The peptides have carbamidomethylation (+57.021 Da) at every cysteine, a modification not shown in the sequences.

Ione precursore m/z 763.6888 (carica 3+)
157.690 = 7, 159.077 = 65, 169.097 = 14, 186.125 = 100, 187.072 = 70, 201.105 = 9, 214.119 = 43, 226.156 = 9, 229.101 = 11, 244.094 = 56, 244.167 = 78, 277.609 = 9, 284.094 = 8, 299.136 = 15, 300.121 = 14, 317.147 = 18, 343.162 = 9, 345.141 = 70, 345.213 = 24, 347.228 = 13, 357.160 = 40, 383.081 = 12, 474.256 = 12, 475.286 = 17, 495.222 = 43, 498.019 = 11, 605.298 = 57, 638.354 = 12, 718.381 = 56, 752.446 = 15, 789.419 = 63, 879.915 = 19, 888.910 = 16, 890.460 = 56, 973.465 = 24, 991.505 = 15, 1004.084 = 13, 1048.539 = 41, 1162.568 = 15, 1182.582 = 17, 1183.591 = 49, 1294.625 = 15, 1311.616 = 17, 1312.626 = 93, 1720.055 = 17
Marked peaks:
* 244.167 = y2
* 345.213 = y3
* 474.256 = y4
* 605.298 = y5
* 718.381 = y6
* 789.419 = y7
* 890.460 = y8
* 991.505 = y9
* 1048.539 = y10
* 1162.568 = y11
* 888.910 = y16^2+
* 187.072 = b2
* 244.094 = b3
* 345.141 = b4
* 226.156 = y2-H2O
* 879.915 = y16-H2O^2+
* 495.222 = b6-H2O
* 159.077 = a2
* 317.147 = a4
* 169.097 = PA internal
* 201.105 = PM-CO internal
* 229.101 = PM internal
* 357.160 = PMQ internal
ID: DAGTPAPMQEENGTTAIMETPK
Confidence in the match: confident, 99%
Precursor mass error: +6.3 ppm; Intensity explained: 62%; Cleavages seen: 14 of 21; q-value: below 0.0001; Measured neutral mass: 2288.045 Da; Residues whose order the peaks leave open: D1-A2, P5-A6, P7-E11, P21-K22

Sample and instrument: Derived from Mus musculus. Lysis in 100 mM sodium carbonate; 20,000 g pellet as membrane fraction solubilised in RIPA; FASP digestion with trypsin/LysC; nano-LC C18 EASY-Spray column on Q Exactive, label-free (LFQ). Recorded for this sample: strain: EL4; tumor type: T cell lymphoma; extract: membrane-enriched fraction. Digestion was done with trypsin. Instrument and fragmentation method: Q Exactive, HCD.